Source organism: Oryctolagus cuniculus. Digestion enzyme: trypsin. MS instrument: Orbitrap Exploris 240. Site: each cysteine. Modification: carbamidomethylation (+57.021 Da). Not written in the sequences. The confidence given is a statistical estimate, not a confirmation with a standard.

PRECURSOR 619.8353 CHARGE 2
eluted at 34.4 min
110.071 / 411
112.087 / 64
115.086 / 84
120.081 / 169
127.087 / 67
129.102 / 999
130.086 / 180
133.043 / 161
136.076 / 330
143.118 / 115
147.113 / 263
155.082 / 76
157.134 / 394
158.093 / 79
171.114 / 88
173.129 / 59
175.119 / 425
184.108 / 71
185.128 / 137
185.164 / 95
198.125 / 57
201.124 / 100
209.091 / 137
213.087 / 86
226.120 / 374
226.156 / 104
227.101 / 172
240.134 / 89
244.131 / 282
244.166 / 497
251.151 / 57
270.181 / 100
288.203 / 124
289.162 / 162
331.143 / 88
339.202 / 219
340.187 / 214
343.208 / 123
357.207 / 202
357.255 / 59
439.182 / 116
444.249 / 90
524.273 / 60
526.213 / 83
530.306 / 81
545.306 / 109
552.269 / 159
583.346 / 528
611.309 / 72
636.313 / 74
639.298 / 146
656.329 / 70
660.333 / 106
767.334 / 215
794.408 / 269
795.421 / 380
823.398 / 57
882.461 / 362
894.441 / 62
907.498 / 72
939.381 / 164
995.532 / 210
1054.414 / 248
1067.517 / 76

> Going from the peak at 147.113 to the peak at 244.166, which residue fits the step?
Delta = 97.053; match: proline (P) (residue mass 97.053).

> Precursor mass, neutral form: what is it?
1237.656 Da, which is the difference m/z − 1.00728 multiplied by 2.

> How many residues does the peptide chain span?
11 amino acid residues.

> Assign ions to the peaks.
y1-H2O 129.102; y1-NH3 130.086; y1 147.113; b2-H2O 226.120; y2-H2O 226.156; b2-NH3 227.101; b2 244.131; y2 244.166; b3-H2O 339.202; b3-NH3 340.187; y3 357.255; int. PDPE 439.182; b4 444.249; b5-NH3 524.273; int. PDPEL 552.269; y5 583.346; b6-NH3 639.298; b6 656.329; y7 795.421; y8 882.461; y9 995.532

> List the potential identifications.
DKLSPDPELPK - high, 99%

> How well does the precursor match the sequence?
Error +0.5 ppm vs. calculated m/z 619.8350.

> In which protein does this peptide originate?
SWI/SNF related BAF chromatin remodeling complex subunit C1 (SMARCC1, A0A5F9CHJ2), residues 277 to 287.

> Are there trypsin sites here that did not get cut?
The enzyme failed to cut after K2, giving a count of 1.

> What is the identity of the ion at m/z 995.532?
The ion observed at m/z 995.532 is y9. It represents the last 9 residues (LSPDPELPK), charge 1+.